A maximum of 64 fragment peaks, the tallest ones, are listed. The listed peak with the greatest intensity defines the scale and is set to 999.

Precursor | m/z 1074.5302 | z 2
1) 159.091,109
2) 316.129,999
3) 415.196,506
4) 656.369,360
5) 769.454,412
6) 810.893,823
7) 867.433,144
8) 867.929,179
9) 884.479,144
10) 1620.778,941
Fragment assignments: {"y6": 656.369, "y7 +L": 769.454, "y8 +D": 884.479, "y15": 1620.778, "y15++": 810.893, "y16++ +L": 867.433, "b2 +WE": 316.129, "b3 +V": 415.196, "imm. W": 159.091, "y16++ iso1": 867.929}
Candidates: {"WEVLPC[Carbamidomethyl]EGGHVDLPVTSPR": "90%"}
PTMs: carbamidomethylation on C6
Calculated mass: 2147.0470 Da
Precursor error: -0.5 ppm
Bonds covered: 6 of 18
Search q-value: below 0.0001
From protein: Glucokinase (glk, Q9HZ46)
Position in protein: 161-179
Taxon: Pseudomonas aeruginosa

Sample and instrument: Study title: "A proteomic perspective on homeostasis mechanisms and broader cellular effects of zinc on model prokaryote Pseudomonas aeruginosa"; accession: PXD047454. Taxon: Pseudomonas aeruginosa PAO1. Proteomic study of how zinc availability affects Pseudomonas aeruginosa, comparing cultures grown in M9 minimal medium with or without 14.2 µM added Zn2+. Strain MPAO1 and a cntM knockout unable to make the zinc-complexing metabolite pseudopaline were used, with biological triplicates analysed by both DDA and DIA. The digest was prepared with trypsin. The peptides were measured on Q Exactive.